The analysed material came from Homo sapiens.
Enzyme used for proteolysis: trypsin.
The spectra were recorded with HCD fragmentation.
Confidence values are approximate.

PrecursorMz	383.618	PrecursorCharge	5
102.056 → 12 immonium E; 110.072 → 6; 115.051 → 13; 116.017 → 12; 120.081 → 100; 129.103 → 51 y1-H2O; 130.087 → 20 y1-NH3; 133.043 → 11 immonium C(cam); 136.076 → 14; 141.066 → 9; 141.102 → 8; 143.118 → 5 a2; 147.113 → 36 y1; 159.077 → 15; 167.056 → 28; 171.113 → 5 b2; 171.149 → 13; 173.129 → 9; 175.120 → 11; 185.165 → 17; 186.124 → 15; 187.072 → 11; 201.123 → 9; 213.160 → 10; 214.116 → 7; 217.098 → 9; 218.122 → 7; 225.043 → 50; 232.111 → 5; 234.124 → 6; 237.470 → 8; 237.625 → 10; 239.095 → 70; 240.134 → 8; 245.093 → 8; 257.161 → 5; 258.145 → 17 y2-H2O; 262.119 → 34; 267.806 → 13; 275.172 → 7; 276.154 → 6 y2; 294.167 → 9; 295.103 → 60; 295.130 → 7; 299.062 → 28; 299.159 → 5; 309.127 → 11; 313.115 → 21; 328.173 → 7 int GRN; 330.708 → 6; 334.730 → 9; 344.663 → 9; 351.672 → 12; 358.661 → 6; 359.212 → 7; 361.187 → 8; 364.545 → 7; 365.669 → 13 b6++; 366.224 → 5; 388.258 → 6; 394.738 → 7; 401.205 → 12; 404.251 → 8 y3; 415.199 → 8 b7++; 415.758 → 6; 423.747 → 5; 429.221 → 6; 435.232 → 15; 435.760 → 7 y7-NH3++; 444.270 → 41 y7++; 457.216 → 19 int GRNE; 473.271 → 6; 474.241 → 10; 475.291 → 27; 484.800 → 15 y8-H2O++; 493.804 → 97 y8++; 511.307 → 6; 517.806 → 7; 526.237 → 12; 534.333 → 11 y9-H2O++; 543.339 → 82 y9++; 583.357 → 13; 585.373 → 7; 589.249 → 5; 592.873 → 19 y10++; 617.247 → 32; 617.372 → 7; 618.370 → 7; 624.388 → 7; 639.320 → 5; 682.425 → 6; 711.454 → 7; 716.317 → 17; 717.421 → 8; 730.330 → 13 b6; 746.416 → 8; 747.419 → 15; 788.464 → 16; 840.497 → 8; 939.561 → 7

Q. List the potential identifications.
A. IGRNEC[Carbamidomethyl]VVVIRVDKEK, probability 99%

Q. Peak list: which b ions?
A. b2, b6 and b7.